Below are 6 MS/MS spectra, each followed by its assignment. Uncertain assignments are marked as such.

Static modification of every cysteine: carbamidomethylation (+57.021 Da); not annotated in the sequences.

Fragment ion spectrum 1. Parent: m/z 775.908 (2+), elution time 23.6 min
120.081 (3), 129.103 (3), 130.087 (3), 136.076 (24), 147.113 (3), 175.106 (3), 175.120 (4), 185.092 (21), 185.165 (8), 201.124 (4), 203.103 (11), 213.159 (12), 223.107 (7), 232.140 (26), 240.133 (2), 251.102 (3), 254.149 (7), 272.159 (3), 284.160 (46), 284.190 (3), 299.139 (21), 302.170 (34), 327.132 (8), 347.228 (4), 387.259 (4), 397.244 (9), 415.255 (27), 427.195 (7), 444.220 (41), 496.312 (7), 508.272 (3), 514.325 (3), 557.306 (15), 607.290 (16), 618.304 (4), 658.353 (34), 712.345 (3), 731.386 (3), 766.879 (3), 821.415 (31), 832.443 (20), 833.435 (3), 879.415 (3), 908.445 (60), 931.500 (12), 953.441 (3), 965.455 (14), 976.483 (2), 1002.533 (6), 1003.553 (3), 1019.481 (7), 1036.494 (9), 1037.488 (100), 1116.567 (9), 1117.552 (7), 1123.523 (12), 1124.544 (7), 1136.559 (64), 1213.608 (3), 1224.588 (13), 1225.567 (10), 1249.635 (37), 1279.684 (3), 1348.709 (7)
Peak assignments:
mz,ion
136.076,Y immonium
175.106,a2
175.120,y1
185.092,b2-H2O
185.165,internal VL-CO
201.124,internal TV
203.103,b2
213.159,internal VL
223.107,internal SY-CO
232.140,y2
251.102,internal SY
284.160,b3-H2O
302.170,b3
387.259,a4
397.244,b4-H2O
415.255,b4
427.195,y4-NH3
444.220,y4
496.312,b5-H2O
514.325,b5
557.306,y5
658.353,y6
821.415,y7
908.445,y8
1019.481,y9-H2O
1037.488,y9
1136.559,y10
1249.635,y11
1348.709,y12
Peptide: TTVLVESYTLPDGR, near certain

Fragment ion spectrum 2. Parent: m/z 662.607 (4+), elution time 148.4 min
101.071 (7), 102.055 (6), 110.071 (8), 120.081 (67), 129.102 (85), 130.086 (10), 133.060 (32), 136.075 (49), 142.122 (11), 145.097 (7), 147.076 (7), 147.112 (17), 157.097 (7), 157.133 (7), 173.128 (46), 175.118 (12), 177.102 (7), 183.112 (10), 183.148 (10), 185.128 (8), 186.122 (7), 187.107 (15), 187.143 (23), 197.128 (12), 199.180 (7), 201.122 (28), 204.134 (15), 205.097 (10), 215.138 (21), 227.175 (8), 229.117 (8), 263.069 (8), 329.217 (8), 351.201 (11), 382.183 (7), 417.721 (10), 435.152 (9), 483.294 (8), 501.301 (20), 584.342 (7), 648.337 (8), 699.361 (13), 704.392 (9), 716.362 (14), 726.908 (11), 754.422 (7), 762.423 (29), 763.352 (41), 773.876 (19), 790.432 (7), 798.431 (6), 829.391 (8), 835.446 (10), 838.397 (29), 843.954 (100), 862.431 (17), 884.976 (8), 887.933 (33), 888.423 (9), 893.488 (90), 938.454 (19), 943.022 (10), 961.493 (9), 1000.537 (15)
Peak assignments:
mz,ion
101.071,Q immonium
120.081,F immonium
133.060,y2
136.075,Y immonium
157.133,internal AL-CO
173.128,internal TV-CO
177.102,internal GF-CO
183.112,internal TV-H2O
185.128,internal AL
187.143,internal TL-CO
197.128,internal TL-H2O
201.122,internal TV
205.097,internal GF
215.138,internal TL
263.069,internal M[Oxidation]D
329.217,b3
382.183,b7++
435.152,internal TAM[Oxidation]D
483.294,b5-H2O
501.301,b5
584.342,b6-CH4SO
648.337,b6
699.361,b7-CH4SO
726.908,y13++
762.423,y14++
798.431,b8-CH4SO
835.446,y15-NH3++
843.954,y15++
862.431,b8
884.976,y16-NH3++
893.488,y16++
943.022,y17++
961.493,b9
1000.537,y18++
Peptide: KTVTAM[Oxidation]DVVYALKRQGRTLYGFGG, very likely

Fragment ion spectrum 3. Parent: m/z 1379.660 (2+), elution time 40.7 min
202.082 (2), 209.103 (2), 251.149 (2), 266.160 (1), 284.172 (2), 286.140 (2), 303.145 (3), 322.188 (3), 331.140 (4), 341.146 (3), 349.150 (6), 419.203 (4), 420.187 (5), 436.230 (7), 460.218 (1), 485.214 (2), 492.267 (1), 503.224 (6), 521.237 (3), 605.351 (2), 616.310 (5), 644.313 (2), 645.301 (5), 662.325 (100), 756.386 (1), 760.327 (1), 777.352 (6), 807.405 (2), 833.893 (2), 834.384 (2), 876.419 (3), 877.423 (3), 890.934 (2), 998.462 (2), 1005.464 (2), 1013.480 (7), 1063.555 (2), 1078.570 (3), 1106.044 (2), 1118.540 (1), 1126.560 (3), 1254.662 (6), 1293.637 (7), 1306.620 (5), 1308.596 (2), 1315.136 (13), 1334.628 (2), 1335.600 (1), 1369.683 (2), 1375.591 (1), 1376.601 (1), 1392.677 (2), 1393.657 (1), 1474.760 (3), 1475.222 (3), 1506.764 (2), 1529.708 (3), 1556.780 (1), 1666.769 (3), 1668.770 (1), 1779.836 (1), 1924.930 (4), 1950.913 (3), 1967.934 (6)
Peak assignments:
mz,ion
251.149,internal LH
322.188,y2
341.146,internal PEN
419.203,y3-NH3
436.230,y3
644.313,y5-H2O
645.301,y5-NH3
662.325,y5
760.327,y6-NH3
777.352,y6
833.893,y13++
876.419,y7
877.423,y7 iso1
998.462,y16++
1013.480,y8
1126.560,y9
1254.662,y10
1306.620,y22-NH3++
1315.136,y22++
1369.683,y11
1529.708,y12
1666.769,y13
1779.836,y14
Peptide: KGTFSQLSELHCDKLHVDPENFR with an M+1 precursor, likely / KGTFSQ[Deamidated]LSELHCDKLHVDPENFR, long shot

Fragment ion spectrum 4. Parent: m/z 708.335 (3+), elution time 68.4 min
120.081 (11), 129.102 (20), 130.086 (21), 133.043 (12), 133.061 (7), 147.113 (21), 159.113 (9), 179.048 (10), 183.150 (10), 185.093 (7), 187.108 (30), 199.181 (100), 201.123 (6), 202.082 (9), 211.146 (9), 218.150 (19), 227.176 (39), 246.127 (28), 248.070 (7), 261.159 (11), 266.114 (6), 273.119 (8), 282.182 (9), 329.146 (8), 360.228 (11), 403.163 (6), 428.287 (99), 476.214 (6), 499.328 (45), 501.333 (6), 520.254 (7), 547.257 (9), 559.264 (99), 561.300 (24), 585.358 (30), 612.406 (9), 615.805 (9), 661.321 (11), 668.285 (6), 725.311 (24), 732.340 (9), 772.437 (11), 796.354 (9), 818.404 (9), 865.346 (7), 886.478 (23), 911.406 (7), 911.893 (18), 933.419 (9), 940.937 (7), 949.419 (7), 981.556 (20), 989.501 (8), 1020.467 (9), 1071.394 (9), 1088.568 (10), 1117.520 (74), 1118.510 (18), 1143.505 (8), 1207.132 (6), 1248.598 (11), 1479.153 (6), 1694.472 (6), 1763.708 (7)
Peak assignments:
mz,ion
129.102,y1-H2O
130.086,y1-NH3
133.043,C(cam) immonium
147.113,y1
201.123,y2-NH3
218.150,y2
273.119,internal SNA
282.182,internal LAP
428.287,y4
499.328,y5
612.406,y6
615.805,y11-H2O++
772.437,y7
886.478,y8
1088.568,y10
1248.598,y11
Peptide: [Acetyl]-M[Oxidation]NIVSNASCTTNCLAPLAK, near certain

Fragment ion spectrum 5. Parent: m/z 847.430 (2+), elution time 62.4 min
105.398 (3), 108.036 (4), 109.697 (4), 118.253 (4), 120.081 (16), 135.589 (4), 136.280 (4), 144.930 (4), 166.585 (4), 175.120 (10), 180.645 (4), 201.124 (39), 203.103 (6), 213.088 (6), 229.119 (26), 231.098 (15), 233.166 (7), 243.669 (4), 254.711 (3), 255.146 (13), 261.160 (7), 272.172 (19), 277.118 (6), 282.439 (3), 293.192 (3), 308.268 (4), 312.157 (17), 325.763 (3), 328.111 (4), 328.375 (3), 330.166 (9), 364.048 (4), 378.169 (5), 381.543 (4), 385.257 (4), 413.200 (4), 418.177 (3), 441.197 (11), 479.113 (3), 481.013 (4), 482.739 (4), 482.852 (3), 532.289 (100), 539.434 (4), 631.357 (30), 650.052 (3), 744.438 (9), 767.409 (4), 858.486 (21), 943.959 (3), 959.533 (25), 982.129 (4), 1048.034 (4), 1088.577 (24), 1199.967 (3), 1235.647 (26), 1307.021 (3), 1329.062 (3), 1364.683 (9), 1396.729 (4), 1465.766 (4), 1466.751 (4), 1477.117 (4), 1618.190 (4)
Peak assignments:
mz,ion
120.081,F immonium
175.120,y1
201.124,a2
203.103,internal TE-CO
213.088,internal TE-H2O
229.119,b2
231.098,internal TE
255.146,y2-NH3
272.172,y2
277.118,internal EF
312.157,b3-H2O
330.166,b3
378.169,internal TEF
441.197,b4-H2O
532.289,y4
631.357,y5
744.438,y6
858.486,y7
959.533,y8
1088.577,y9
1235.647,y10
1364.683,y11
Peptide: DLTEFQ[Deamidated]TNLVPYPR, near certain

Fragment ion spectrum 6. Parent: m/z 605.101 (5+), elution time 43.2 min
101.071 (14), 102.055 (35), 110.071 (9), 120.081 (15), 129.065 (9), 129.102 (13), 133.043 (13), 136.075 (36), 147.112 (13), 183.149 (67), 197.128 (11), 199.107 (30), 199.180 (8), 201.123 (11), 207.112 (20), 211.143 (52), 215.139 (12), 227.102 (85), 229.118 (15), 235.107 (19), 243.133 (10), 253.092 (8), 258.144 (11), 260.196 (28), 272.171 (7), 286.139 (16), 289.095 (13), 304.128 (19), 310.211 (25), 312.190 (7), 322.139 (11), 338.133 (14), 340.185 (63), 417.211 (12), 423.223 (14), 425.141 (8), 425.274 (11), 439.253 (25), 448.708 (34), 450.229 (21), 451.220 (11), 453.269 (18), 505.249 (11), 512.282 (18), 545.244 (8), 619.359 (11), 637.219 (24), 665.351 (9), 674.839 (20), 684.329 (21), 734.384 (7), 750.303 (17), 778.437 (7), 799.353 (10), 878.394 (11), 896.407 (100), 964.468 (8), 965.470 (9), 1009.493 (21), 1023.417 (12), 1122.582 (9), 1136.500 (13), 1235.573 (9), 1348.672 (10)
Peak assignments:
mz,ion
101.071,Q immonium
102.055,E immonium
110.071,H immonium
129.102,y1-H2O
133.043,C(cam) immonium
136.075,Y immonium
147.112,y1
207.112,a2
235.107,b2
260.196,y2
286.139,internal N[Deamidated]GI
304.128,b3-H2O
310.211,internal IVP
322.139,b3
340.185,internal PEI
417.211,b4-H2O
425.141,internal DGDH
439.253,internal PIVE
448.708,y8++
450.229,y12+++
453.269,internal PEIL
505.249,y9++
512.282,y4
637.219,internal PDGDHD
665.351,internal PIVEPE
674.839,y12++
684.329,y6
799.353,y7
878.394,y8-H2O
896.407,y8
1009.493,y9
1023.417,b9
1122.582,y10
1136.500,b10
1235.573,b11
1348.672,y12
Peptide: YASICQQN[Deamidated]GIVPIVEPEILPDGDHDLK, likely / YASICQQ[Deamidated]NGIVPIVEPEILPDGDHDLK, long shot / YASICQ[Deamidated]QNGIVPIVEPEILPDGDHDLK, long shot

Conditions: Species of origin: Homo sapiens. For these spectra the fragmentation method was HCD.